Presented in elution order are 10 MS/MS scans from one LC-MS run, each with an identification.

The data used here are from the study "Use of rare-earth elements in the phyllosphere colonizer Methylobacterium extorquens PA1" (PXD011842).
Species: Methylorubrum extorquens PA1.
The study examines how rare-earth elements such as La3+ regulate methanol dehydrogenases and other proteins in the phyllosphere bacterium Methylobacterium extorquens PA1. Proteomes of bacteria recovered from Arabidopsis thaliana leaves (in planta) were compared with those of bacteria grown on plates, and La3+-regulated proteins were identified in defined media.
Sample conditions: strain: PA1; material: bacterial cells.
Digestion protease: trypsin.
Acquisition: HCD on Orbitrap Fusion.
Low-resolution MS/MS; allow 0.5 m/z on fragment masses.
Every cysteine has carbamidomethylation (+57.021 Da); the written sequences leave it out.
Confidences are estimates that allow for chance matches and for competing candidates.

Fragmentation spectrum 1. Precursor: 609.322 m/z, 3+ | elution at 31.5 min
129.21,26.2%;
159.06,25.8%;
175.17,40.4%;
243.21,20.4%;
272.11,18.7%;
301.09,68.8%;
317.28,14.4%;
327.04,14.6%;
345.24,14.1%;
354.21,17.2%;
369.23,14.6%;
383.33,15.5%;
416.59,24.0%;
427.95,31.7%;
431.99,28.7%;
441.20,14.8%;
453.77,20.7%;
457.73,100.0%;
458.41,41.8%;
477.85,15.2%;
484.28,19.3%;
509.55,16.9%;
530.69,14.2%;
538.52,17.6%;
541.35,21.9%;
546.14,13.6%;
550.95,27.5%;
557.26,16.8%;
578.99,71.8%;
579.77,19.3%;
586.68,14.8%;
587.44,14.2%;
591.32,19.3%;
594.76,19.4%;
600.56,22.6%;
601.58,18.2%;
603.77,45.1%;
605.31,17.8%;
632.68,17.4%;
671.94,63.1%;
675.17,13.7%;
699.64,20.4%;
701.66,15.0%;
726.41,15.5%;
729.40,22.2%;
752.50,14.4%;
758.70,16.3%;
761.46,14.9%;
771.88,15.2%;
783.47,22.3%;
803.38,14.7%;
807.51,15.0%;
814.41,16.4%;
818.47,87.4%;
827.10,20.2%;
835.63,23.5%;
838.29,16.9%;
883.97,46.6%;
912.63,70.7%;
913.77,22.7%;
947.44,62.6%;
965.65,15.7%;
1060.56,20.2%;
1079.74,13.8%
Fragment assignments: 175.17 y1 +R | 301.09 y5++ | 457.73 y8++ +PTD | 550.95 y10++ +GE | 671.94 y12++ +LE | 729.40 y13++ +D | 835.63 y15++ +VI | 369.23 b3 +RVI | 484.28 b4 +D | 726.41 b6 +LE | 783.47 b7 +G | 912.63 b8 +E | 603.77 parent-H2O+++ | 913.77 b8 isotope
Proposed sequence: RVIDLEGEPTDAAQRR
Est. probability: 0.99
Mods: none
Chemical formula: C75H128N26O27
Theoretical neutral mass: 1824.9442 Da
Measured neutral mass: 1824.944 Da

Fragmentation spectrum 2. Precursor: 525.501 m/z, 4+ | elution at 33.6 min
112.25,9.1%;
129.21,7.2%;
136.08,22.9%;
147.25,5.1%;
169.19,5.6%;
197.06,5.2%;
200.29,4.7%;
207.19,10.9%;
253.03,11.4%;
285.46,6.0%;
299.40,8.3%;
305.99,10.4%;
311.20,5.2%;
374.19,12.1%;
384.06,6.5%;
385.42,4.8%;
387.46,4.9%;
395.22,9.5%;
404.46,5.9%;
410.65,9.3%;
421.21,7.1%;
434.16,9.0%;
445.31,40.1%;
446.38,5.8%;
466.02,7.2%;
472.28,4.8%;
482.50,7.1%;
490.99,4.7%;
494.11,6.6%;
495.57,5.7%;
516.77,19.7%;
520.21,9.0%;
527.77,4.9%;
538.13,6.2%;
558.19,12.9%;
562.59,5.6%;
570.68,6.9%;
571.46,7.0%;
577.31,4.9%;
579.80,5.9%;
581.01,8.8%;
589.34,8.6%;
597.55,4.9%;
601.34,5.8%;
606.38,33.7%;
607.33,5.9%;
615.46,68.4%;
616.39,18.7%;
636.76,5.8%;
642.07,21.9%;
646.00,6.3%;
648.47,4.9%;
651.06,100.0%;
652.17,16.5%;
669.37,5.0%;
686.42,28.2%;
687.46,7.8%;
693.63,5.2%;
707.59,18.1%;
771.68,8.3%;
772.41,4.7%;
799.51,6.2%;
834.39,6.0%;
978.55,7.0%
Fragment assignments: 374.19 y3 +QAR | 445.31 y4 +A | 558.19 y5 +L | 686.42 y7 +AG | 799.51 y8 +I | 253.03 b2 +HD | 579.80 b10++ | 410.65 b11+++ +A | 651.06 b12++ +A | 707.59 b13++ +I | 771.68 b15++ +AG | 606.38 b11-H2O++ | 615.46 y6 or b11++ | 446.38 y4 isotope | 687.46 y7 isotope
Proposed sequence: HDPHCDHTASAAIAGLAQAR
Est. probability: 0.99
Mods: only the fixed ones
Chemical formula: C86H135N31O29S
Theoretical neutral mass: 2097.9763 Da
Measured neutral mass: 2097.975 Da

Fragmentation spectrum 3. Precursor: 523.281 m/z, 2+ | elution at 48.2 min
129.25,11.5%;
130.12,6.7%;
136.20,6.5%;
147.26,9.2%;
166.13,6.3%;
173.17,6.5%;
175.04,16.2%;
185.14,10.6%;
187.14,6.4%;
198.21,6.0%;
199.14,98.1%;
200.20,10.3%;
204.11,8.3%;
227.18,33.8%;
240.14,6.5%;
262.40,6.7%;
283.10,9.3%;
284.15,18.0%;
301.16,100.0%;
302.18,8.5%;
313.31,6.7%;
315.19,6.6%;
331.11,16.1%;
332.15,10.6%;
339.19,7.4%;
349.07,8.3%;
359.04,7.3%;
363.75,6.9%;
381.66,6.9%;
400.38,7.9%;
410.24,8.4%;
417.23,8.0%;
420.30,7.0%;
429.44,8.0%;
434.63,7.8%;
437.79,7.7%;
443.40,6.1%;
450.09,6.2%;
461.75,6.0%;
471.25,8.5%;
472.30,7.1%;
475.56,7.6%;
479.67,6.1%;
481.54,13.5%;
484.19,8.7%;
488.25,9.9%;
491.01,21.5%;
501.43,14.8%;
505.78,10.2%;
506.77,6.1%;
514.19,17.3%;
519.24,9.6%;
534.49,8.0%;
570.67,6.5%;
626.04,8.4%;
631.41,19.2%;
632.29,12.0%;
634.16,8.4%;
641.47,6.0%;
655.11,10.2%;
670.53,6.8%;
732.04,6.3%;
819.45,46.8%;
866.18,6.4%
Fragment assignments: 147.26 y1 +K | 204.11 y2 +G | 301.16 y3 +P | 400.38 y4 +V | 471.25 y5 +A | 631.41 y6 +C | 381.66 y7++ +M | 819.45 y8 +G | 410.24 y8++ | 227.18 b2 +IL | 284.15 b3 +G | 129.25 y1-H2O | 187.14 y2-NH3 | 283.10 y3-H2O | 199.14 a2 | 514.19 parent-H2O++
Proposed sequence: ILGMCAVPGK
Est. probability: 0.99
Mods: only the fixed ones
Chemical formula: C45H80N12O12S2
Theoretical neutral mass: 1044.5460 Da
Measured neutral mass: 1044.547 Da

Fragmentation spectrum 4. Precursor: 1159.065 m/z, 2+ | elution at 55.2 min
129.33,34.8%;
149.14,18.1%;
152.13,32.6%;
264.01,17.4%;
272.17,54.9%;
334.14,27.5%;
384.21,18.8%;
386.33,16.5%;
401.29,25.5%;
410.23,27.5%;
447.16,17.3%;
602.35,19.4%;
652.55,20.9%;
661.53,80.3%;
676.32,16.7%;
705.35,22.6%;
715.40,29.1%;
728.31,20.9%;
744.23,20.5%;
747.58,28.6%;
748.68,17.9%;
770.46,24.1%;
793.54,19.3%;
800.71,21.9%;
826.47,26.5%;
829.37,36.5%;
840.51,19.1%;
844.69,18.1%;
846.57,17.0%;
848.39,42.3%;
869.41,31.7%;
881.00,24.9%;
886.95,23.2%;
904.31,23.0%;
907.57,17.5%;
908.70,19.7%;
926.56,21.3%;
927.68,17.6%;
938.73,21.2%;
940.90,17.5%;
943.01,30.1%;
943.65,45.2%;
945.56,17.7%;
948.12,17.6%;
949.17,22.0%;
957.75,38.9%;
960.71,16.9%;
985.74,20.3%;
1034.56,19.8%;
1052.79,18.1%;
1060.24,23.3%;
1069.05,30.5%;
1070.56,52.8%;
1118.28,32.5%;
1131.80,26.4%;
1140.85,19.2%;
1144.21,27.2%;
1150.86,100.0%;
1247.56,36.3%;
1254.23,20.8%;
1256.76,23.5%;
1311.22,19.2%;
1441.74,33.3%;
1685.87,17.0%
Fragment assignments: 272.17 y2 +PR | 401.29 y3 +E | 715.40 y6 +QAD | 829.37 y7 +N | 1070.56 y9 +IQ | 1256.76 y10 +W | 1441.74 y12 +NA | 1685.87 y14 +DE | 907.57 y15++ +K | 943.01 y16++ +A | 334.14 b3 +YGL | 747.58 b7 | 1247.56 b11 | 384.21 y3-NH3 | 748.68 b7 isotope
Proposed sequence: YGLVAKDENAWIQNQADEPR
Est. probability: 0.99
Mods: none
Chemical formula: C101H153N29O34
Theoretical neutral mass: 2316.1135 Da
Measured neutral mass: 2316.115 Da

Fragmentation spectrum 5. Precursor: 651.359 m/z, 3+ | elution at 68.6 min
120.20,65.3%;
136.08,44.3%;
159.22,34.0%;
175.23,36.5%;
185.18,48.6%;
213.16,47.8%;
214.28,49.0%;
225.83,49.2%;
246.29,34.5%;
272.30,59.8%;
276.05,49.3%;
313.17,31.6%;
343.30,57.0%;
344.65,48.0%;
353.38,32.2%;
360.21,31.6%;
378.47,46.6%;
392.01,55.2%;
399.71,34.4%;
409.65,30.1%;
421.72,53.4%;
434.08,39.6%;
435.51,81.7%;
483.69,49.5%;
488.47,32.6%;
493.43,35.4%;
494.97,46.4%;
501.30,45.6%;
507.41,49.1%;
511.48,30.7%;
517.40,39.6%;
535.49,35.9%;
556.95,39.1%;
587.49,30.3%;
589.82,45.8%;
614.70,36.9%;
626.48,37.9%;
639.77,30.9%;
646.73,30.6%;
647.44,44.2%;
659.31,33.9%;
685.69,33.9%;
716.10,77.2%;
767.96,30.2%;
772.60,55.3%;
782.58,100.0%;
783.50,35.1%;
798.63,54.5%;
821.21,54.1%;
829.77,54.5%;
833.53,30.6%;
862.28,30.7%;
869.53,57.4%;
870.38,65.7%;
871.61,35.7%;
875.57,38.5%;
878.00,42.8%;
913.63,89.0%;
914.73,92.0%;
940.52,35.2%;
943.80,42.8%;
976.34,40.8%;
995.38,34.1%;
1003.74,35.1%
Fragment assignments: 175.23 y1 +R | 272.30 y2 +P | 343.30 y3 +A | 782.58 y7 | 869.53 y8 +S | 940.52 y9 +A | 767.96 y15++ | 517.40 b5 | 798.63 b8 +PLA | 913.63 b9 +D | 120.20 immonium F | 783.50 y7 isotope
Proposed sequence: AAFKVPLADVASPDNLAPR
Est. probability: 0.99
Mods: none
Chemical formula: C88H142N24O26
Theoretical neutral mass: 1951.0527 Da
Measured neutral mass: 1951.055 Da

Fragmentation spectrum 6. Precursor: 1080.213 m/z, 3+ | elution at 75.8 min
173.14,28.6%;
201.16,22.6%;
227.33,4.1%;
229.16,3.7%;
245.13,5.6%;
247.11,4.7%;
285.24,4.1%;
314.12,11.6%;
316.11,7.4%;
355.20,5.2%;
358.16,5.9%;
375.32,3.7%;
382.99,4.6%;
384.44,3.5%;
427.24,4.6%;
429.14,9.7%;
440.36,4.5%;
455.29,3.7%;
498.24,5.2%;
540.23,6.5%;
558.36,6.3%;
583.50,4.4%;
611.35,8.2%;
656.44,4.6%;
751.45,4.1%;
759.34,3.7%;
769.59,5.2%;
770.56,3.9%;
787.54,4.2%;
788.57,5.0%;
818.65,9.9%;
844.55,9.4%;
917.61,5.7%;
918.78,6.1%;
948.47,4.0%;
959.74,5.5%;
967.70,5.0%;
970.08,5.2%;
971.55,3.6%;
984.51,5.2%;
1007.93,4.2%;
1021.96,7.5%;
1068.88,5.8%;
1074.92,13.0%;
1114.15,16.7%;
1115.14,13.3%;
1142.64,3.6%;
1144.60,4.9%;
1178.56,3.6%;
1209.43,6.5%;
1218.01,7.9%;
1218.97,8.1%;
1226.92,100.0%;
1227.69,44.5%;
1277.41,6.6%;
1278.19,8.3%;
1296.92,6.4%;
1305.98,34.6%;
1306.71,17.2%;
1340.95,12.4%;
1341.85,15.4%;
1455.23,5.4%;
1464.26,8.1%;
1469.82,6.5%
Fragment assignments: 844.55 y7 | 959.74 y8 +D | 1144.60 y10 +NA | 1114.15 y20++ | 1226.92 y22++ +PQ | 1277.41 y23++ +T | 1305.98 y24++ +G | 201.16 b2 +SI | 314.12 b3 +L | 429.14 b4 +D | 558.36 b5 +E | 787.54 b8 +AGT | 540.23 b5-H2O | 611.35 b6-H2O | 173.14 a2 | 1340.95 y12 or y25++
Proposed sequence: SILDEAGTPQGQTQQTDKPVNADNLLDTLR
Est. probability: 0.90
Mods: none
Chemical formula: C135H224N40O52
Theoretical neutral mass: 3237.6113 Da
Protein match: Protein-export membrane protein SecG (secG, A0AAX3WHA4)
Measured neutral mass: 3237.617 Da

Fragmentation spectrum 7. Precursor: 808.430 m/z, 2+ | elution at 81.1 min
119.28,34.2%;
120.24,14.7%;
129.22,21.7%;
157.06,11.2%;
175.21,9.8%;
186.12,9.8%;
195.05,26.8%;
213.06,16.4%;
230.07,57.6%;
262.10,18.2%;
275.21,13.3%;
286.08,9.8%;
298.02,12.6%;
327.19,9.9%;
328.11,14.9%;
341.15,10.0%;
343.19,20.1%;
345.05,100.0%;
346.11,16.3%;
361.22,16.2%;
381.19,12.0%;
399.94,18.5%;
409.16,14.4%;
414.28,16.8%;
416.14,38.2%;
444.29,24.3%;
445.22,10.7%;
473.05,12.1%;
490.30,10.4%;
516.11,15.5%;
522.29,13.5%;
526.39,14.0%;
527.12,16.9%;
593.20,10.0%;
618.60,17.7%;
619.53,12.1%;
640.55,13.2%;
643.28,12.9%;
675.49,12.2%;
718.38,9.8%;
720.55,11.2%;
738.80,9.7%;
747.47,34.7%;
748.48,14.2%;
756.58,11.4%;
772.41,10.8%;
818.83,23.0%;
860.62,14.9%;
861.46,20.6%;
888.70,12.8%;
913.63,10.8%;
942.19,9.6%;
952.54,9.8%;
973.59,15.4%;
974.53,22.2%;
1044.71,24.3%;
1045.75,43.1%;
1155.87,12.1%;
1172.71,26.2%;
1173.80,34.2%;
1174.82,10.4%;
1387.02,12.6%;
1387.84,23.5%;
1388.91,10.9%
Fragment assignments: 275.21 y3 +AGK | 618.60 y6 +TEL | 747.47 y7 +E | 860.62 y8 +I | 973.59 y9 +L | 1044.71 y10 +A | 1172.71 y11 +Q | 1387.02 y13 +DV | 230.07 b2 +TQ | 345.05 b3 +D | 444.29 b4 +V | 643.28 b6 +QA | 756.58 b7 +L | 129.22 y1-H2O | 186.12 y2-H2O | 213.06 b2-NH3 | 327.19 b3-H2O | 328.11 b3-NH3 | 416.14 a4 | 748.48 y7 isotope
Proposed sequence: TQDVQALIETELAGK
Est. probability: 0.99
Mods: none
Chemical formula: C69H118N18O26
Theoretical neutral mass: 1614.8465 Da
Measured neutral mass: 1614.845 Da

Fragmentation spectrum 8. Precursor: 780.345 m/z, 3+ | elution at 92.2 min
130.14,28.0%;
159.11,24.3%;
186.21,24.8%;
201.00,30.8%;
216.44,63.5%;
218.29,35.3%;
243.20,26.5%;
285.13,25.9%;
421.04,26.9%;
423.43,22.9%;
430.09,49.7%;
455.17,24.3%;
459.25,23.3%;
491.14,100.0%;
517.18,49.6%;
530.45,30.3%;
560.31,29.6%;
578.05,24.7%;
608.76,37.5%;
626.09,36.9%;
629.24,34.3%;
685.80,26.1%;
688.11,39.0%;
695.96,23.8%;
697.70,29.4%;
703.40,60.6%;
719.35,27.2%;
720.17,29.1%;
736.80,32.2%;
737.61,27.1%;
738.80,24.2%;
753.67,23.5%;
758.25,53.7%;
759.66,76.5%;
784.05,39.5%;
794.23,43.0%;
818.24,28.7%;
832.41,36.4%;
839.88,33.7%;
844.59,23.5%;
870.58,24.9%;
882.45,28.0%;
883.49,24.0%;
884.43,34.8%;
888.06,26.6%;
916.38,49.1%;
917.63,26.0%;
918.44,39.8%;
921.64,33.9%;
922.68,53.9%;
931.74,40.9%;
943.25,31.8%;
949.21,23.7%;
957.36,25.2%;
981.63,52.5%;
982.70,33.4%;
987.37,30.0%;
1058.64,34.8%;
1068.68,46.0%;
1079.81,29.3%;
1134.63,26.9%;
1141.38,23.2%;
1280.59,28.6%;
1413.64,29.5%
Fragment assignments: 218.29 y2 +AK | 430.09 y4 +PD | 884.43 y7 +FFC | 981.63 y8 +P | 1280.59 y11 +GQN | 517.18 b4 | 703.40 b5 +W | 832.41 b6 +E | 130.14 y1-NH3 | 719.35 y6-H2O or b12-H2O++ | 159.11 immonium W | 982.70 y8 isotope
Proposed sequence: TNWDWEQVGQNPFFCPDAK
Est. probability: 0.99
Mods: only the fixed ones
Chemical formula: C106H143N27O32S
Theoretical neutral mass: 2338.0113 Da
Protein match: Chorismate synthase (aroC, A9W6U7)
Measured neutral mass: 2338.013 Da

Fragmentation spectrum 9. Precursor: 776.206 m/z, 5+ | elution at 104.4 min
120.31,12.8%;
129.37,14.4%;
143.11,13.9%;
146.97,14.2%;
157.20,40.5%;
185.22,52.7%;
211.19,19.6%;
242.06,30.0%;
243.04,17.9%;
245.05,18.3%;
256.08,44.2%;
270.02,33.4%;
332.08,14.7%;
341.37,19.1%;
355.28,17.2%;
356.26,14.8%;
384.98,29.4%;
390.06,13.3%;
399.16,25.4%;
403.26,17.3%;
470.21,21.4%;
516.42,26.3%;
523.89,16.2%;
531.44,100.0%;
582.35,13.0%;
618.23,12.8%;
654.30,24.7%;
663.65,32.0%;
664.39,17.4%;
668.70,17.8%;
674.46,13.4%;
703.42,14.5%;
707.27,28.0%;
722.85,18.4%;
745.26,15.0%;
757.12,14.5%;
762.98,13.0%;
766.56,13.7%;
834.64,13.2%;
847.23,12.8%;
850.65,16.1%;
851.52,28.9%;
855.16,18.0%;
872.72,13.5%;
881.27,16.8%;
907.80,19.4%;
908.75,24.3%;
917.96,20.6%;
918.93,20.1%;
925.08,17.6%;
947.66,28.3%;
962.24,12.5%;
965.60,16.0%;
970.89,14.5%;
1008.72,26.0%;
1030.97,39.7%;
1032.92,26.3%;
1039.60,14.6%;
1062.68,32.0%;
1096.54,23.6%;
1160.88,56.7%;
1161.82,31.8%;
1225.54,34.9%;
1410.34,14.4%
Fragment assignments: 146.97 y1 +K | 332.08 y3 +AN | 403.26 y4 +A | 516.42 y5 +I | 663.65 y6 +F | 531.44 y10++ | 970.89 y28+++ | 185.22 b2 +IA | 256.08 b3 +A | 1039.60 b12 | 766.56 b9-H2O | 872.72 b20-H2O++ | 157.20 a2 | 341.37 a4 | 120.31 immonium F
Proposed sequence: IAALEGGTAALAVASGHAAEFLTLHALMQPGDEFIAANK
Est. probability: 0.90
Mods: none
Chemical formula: C173H274N46O53S
Theoretical neutral mass: 3875.9880 Da
Protein match: O-acetylhomoserine aminocarboxypropyltransferase (KEC54_14375, A0AAX3W9S2)
Measured neutral mass: 3875.994 Da

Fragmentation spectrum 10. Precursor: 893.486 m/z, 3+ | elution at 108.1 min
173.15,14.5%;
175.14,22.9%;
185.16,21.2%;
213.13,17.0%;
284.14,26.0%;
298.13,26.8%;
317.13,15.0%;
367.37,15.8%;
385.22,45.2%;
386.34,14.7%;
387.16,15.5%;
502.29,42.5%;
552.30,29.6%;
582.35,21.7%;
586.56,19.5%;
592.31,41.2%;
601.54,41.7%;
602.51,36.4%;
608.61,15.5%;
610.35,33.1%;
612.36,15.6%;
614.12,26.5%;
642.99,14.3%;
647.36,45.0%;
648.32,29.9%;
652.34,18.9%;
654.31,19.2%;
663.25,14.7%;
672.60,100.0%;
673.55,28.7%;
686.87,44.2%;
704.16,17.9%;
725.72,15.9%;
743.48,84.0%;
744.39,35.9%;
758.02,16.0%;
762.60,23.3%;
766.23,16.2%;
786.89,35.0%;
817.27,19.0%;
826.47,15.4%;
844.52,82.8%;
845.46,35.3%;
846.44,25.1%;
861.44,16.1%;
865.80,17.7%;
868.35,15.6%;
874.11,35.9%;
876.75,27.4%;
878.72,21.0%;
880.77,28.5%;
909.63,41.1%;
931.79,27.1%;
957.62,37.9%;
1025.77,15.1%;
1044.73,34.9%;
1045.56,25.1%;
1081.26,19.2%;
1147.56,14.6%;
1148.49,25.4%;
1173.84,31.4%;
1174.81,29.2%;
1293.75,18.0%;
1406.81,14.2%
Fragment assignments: 175.14 y1 +R | 387.16 y3 +LV | 502.29 y4 +D | 601.54 y5 +V | 672.60 y6 +A | 743.48 y7 +A | 844.52 y8 +T | 957.62 y9 +I | 1044.73 y10 +S | 1173.84 y11 +E | 213.13 b2 +VI | 284.14 b3 +A | 385.22 b4 +T | 610.35 b7 +PGA | 909.63 b10 +PDS | 1293.75 b15 | 647.36 b15++ | 1406.81 b16 +I | 704.16 b16++ | 861.44 b19++ +VES | 826.47 y8-H2O | 876.75 y18-H2O++ | 367.37 b4-H2O | 592.31 b7-H2O | 185.16 a2 | 1147.56 y24++ or b13-H2O | 386.34 b4 isotope | 673.55 y6 isotope | 744.39 y7 isotope | 845.46 y8 isotope | 1045.56 y10 isotope | 1174.81 y11 isotope
Proposed sequence: VIATPGAPDSANAGAIVESITAAVDLVR
Est. probability: 0.99
Mods: none
Chemical formula: C116H196N32O40
Theoretical neutral mass: 2677.4287 Da
Protein match: 4-hydroxythreonine-4-phosphate dehydrogenase (pdxA, A9VXC3)
Measured neutral mass: 2677.436 Da